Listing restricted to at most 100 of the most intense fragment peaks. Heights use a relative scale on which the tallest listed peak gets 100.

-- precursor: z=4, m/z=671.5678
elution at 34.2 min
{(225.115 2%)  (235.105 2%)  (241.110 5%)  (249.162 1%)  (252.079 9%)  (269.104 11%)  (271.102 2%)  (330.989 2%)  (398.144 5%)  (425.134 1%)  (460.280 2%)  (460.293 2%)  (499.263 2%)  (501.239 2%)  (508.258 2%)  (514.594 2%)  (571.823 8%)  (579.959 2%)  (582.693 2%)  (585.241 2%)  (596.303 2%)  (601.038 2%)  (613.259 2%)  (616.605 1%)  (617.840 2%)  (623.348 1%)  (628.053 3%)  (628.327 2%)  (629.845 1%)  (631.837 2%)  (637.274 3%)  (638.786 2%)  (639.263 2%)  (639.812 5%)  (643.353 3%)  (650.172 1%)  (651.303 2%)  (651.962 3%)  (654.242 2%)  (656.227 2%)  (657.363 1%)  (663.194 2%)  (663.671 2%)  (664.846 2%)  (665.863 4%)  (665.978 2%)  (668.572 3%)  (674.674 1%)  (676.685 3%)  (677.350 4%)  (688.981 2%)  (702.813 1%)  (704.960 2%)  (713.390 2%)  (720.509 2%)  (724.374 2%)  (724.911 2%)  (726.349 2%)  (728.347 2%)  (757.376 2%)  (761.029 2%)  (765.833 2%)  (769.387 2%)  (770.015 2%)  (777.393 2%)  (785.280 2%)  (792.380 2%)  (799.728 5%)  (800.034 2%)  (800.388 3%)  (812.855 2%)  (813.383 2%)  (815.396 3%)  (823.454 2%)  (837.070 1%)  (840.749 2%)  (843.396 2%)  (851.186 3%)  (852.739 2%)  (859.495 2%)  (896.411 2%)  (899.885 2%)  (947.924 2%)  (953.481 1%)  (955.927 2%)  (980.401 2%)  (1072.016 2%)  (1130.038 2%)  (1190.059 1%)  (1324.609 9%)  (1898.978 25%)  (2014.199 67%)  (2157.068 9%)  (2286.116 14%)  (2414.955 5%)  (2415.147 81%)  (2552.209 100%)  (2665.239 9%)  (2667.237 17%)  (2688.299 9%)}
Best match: MHEEEEIRGEDADREFHLTIAR
Confidence: 99%
Chemical formula: C112H175N35O40S | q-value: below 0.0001 | Protein: GntR-family transcriptional regulator (CCNA_02904, A0A0H3CAZ4) | Position in protein: 126-147 | Precursor neutral mass: 2682.242 Da | Order not fixed by the main ion series: I7-R8, G9-D11, A12-D13, R14-L18, T19-I20, A21-R22
Identified fragments: 241.110: a2, 269.104: b2, 398.144: b3, 460.293: y4, 499.263: FHLT internal, 571.823: y9²⁺, 656.227: b5, 664.846: y11²⁺, 676.685: y17³⁺, 785.280: b6, 813.383: b20³⁺, 815.396: y14²⁺, 1898.978: y16, 2157.068: y18, 2286.116: y19, 2415.147: y20, 2552.209: y21

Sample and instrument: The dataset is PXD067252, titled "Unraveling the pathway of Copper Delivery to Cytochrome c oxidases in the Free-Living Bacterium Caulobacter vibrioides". organism=Caulobacter vibrioides NA1000. Sample conditions: strain: NA1000; material: whole cells. Protease: trypsin. Note that the instrument was timsTOF Pro.